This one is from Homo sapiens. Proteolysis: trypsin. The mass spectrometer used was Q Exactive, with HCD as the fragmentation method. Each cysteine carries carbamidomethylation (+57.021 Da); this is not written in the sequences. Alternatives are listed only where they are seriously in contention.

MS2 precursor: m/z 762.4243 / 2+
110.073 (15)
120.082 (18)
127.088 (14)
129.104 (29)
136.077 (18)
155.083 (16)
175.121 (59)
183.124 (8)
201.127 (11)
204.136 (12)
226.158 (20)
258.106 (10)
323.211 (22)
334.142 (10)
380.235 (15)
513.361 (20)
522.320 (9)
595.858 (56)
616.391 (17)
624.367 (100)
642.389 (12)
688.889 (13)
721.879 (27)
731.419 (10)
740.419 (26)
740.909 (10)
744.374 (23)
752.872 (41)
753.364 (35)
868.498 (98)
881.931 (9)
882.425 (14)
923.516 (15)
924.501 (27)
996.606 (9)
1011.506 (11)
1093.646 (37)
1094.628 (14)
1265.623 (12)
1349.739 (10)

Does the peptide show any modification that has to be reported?
Negative.

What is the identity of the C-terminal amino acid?
Residue: arginine (R).

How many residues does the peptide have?
13 residues.

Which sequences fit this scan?
1. FEGPPKPEEPLKR | almost certain

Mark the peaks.
120.08 [imm(F)], 127.09 [internal-GP-CO], 155.08 [internal-GP], 175.12 [y_1], 226.16 [internal-PK], 323.21 [internal-PPK], 334.14 [b_3], 380.24 [internal-GPPK], 513.36 [y_4], 595.86 [y_10^2+], 624.37 [y_11^2+], 642.39 [y_5], 688.89 [y_12^2+], 868.50 [y_7], 882.43 [b_8], 996.61 [y_8], 1011.51 [b_9], 1093.65 [y_9], 1349.74 [b_12]

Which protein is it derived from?
Neutral cholesterol ester hydrolase 1 (NCEH1, Q6PIU2), residues 95 to 107.

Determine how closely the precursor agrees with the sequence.
m/z (calc) = 762.4145; error = +12.9 ppm.

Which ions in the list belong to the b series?
b3, b8, b9 and b12.